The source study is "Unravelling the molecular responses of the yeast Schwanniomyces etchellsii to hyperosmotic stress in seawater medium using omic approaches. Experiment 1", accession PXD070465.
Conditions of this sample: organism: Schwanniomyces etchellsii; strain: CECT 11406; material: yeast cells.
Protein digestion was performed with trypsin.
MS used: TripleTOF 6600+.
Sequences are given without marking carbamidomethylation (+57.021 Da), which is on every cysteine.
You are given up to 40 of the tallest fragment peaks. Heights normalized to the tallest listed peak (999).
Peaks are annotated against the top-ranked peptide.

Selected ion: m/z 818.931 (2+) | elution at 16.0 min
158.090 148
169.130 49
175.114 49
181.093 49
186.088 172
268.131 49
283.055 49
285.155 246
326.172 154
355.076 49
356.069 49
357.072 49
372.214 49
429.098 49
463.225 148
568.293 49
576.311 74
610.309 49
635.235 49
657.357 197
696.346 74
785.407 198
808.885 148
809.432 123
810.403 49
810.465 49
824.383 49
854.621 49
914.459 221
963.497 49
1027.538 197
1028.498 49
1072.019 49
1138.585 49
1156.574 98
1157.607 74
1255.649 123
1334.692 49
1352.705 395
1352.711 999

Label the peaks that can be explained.
657.357 y6, 785.407 y8, 914.459 y9, 1027.538 y10, 1156.574 y11, 1255.649 y12, 1352.705 y13, 186.088 b2, 285.155 b3, 610.309 b6, 1138.585 y11-H2O, 1334.692 y13-H2O, 268.131 b3-NH3, 158.090 a2, 810.403 precursor-NH3 2+, 326.172 int(PVE), 568.293 int(PVEIE)

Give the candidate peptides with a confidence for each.
NAVPVEIEGAPSTPQK (confident)

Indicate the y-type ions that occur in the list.
y6, y8, y9, y10, y11, y12 and y13.

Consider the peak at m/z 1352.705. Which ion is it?
That peak, m/z 1352.705, is y13: the last 13 residues (PVEIEGAPSTPQK), charge 1+.